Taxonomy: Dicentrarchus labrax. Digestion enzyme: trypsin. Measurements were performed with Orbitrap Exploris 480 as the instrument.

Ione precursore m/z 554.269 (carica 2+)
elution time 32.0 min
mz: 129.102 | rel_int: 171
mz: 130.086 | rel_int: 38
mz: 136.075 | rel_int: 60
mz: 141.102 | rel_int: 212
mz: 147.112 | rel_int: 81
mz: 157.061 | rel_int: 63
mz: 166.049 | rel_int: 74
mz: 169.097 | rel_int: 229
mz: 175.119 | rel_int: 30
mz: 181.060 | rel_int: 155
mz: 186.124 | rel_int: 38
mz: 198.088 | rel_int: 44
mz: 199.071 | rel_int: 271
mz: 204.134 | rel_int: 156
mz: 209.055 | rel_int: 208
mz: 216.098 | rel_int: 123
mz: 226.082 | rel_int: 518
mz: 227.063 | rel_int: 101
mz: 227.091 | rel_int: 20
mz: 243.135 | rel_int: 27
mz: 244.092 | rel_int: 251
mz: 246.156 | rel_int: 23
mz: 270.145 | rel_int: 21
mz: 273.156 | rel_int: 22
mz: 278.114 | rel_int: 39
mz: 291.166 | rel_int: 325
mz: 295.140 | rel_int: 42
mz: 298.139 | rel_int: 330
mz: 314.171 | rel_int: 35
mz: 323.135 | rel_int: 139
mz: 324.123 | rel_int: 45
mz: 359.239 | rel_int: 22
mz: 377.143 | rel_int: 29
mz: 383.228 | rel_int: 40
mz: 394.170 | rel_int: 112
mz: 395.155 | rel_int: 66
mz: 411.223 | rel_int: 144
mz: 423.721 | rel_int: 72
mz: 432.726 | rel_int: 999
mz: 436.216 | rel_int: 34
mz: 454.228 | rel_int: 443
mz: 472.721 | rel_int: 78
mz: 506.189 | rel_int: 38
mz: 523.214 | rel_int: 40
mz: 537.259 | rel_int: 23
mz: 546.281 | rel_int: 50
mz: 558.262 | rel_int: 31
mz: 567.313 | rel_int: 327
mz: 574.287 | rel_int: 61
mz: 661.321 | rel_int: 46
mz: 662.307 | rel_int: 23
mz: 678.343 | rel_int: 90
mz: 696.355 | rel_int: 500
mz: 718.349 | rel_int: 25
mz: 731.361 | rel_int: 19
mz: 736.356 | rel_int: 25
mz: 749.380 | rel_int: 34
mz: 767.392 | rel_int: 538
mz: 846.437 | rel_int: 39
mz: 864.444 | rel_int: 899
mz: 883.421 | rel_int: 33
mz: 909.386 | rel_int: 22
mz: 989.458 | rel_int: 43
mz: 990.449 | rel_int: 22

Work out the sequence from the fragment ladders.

The precursor has m/z 554.269 and charge 2+, which gives a neutral mass of 1106.523 Da.

The y series is read from the C-terminus and starts from water plus a proton (19.018):
y1 147.112: +128.094 = K
y2 204.134: +57.022 = G
y3 291.166: +87.032 = S
y4 454.228: +163.062 = Y
y5 567.313: +113.085 = L/I
y6 696.355: +129.042 = E
y7 767.392: +71.037 = A
y8 864.444: +97.052 = P
Gap from the last y ion to MH+: 243.09 = a gap, perhaps D + Q, or E + N, or G + W

The steps fix <gap 243.09>PAELYSGK, where a mass stands for residues that they leave open. L = Leu or Ile.

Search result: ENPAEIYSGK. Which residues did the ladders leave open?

EN weighs 243.086, for the gap of 243.09.
The whole peptide comes to 1106.524 Da, against 1106.523 measured.

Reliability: 99%
Peak assignments: 129.102 = y_1-H2O, 130.086 = y_1-NH3, 136.075 = immonium Y, 141.102 = internal-PA-CO, 147.112 = y_1, 169.097 = internal-PA, 186.124 = y_2-H2O, 204.134 = y_2, 216.098 = a_2, 226.082 = b_2-H2O, 227.063 = b_2-NH3, 243.135 = internal-EI, 244.092 = b_2, 273.156 = y_3-H2O, 291.166 = y_3, 298.139 = internal-PAE, 314.171 = internal-AEI, 323.135 = b_3-H2O, 394.170 = b_4-H2O, 395.155 = b_4-NH3, 411.223 = internal-PAEI, 423.721 = y_8-H2O^2+, 432.726 = y_8^2+, 436.216 = y_4-H2O, 454.228 = y_4, 523.214 = b_5-H2O, 567.313 = y_5, 574.287 = internal-PAEIY, 661.321 = internal-PAEIYS, 678.343 = y_6-H2O, 696.355 = y_6, 749.380 = y_7-H2O, 767.392 = y_7, 846.437 = y_8-H2O, 864.444 = y_8